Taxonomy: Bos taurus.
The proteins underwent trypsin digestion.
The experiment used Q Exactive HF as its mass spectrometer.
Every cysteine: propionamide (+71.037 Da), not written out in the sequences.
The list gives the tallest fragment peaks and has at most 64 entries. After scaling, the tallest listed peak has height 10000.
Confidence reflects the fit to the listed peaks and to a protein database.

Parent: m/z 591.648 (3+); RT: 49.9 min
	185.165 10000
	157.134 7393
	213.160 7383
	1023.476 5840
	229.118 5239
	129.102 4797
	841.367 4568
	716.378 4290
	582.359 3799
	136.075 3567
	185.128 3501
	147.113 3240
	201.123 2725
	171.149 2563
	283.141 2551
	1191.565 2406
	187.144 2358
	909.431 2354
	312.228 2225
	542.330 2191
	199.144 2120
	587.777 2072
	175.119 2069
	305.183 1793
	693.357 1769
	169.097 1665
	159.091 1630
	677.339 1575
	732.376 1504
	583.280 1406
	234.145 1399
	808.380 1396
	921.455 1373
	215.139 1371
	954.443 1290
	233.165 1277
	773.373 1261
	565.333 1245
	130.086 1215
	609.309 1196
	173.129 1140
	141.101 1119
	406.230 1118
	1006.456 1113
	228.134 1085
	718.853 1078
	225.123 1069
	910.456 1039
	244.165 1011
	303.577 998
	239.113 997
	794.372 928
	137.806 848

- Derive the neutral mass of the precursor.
  1771.922 Da, from (m/z − 1.00728) × 3.

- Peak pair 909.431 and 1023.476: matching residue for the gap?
  A difference of 114.045 is observed; it matches asparagine (N), residue mass 114.043.

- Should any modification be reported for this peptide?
  Yes. Present: deamidation on N11.

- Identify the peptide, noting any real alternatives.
  VIVVGNPANTN(deam)CLTASK (0.99)

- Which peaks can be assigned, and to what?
  a2 185.165, b2 213.160, y9 1023.476, y1-H2O 129.102, b6 582.359, y1 147.113, int NPA 283.141, y11 1191.565, y8 909.431, b3 312.228, y11-NH3(2+) 587.777, y3 305.183, y6 693.357, y2 234.145, y7 808.380, b6-NH3 565.333, y1-NH3 130.086, y4 406.230, y9-NH3 1006.456

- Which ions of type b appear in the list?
  b2, b3 and b6.